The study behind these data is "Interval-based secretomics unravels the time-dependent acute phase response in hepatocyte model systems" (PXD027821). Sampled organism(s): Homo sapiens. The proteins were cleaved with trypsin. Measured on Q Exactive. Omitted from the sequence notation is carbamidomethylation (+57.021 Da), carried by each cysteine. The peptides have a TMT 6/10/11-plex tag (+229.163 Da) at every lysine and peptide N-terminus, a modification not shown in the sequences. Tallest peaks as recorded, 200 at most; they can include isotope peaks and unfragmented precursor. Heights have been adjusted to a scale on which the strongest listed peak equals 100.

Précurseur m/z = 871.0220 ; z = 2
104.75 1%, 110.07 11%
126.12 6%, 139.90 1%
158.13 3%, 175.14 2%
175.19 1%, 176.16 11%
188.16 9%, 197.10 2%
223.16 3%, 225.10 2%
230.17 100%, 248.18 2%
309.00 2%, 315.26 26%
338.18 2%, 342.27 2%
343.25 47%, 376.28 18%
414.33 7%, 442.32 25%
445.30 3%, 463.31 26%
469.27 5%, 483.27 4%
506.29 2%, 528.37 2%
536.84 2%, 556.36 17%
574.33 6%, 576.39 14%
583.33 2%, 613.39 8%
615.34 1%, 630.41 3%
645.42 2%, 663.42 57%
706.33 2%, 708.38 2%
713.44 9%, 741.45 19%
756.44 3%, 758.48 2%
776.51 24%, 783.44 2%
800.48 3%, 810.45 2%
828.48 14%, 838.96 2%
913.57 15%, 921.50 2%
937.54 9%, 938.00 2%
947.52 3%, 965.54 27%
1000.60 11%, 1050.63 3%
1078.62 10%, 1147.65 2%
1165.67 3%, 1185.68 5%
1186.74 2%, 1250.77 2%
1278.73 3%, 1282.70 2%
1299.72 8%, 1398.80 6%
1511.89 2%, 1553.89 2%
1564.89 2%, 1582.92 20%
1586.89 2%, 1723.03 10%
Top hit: LVNGQSHISLSK (confidence 99%)
Molecular formula: C71[13C]8H135N19[15N]2O22
Calculated mass: 1740.0300 Da
Intensity explained: 82%
Bond coverage: 11 of 11
Fragment matches:
230.17: tag ion
663.42: y4
343.25: b1
965.54: b7
315.26: a1
463.31: y2
442.32: b2
776.51: y5
741.45: b5
376.28: y1
556.36: b3
913.57: y6
576.39: y3
828.48: b6
110.07: H immonium
1000.60: y7
1078.62: b8
937.54: a7
613.39: b4
1299.72: y10
414.33: a2
1398.80: y11
574.33: b9-H2O++
126.12: reporter
1185.68: y9
483.27: b7++
1278.73: b10
947.52: b7-H2O
800.48: a6
1050.63: a8
445.30: y2-H2O
1282.70: y10-NH3
645.42: y4-H2O
1147.65: b9-H2O
528.37: a3
338.18: int SHI
225.10: int SH
583.33: b9++